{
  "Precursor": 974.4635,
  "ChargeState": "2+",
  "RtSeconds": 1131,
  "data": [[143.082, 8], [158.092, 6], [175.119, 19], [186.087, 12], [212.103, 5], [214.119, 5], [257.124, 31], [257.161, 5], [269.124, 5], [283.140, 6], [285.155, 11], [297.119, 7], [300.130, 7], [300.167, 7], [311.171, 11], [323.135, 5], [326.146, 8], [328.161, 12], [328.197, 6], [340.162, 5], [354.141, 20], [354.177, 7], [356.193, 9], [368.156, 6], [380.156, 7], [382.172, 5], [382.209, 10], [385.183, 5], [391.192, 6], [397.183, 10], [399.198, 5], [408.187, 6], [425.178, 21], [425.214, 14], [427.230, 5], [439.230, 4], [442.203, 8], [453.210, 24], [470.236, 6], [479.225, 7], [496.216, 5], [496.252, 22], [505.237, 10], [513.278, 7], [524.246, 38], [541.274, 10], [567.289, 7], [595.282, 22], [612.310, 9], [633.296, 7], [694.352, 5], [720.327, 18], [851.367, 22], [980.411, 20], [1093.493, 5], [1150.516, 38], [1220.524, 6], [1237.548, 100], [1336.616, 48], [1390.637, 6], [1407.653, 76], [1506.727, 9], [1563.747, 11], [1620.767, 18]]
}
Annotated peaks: b2 (143.082), y1-NH3 (158.092), y1 (175.119), internal AN (186.087), internal GGV (214.119), b3 (257.124), internal AGGV (285.155), internal NAGG (300.130), a4 (300.167), b4 (328.161), b5-NH3 (368.156), b5 (385.183), y3 (391.192), b6-NH3 (425.178), b6 (442.203), y4 (505.237), a7 (513.278), b7-NH3 (524.246), b7 (541.274), b8-NH3 (595.282), b8 (612.310), y5 (633.296), b9-NH3 (694.352), y6 (720.327), y7 (851.367), y8 (980.411), y9 (1093.493), y10 (1150.516), y11-NH3 (1220.524), y11 (1237.548), y12 (1336.616), y13-NH3 (1390.637), y13 (1407.653), y14 (1506.727), y15 (1563.747), y16 (1620.767)
Match: AANAGGVAVSGLEMSQNSER 0.99
Modified residues: none; Elemental formula: C77H130N26O31S; Intensity explained: 73%; Backbone bonds with an ion: 17 of 19

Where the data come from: Cleaved with trypsin. These are HCD spectra acquired on Q Exactive.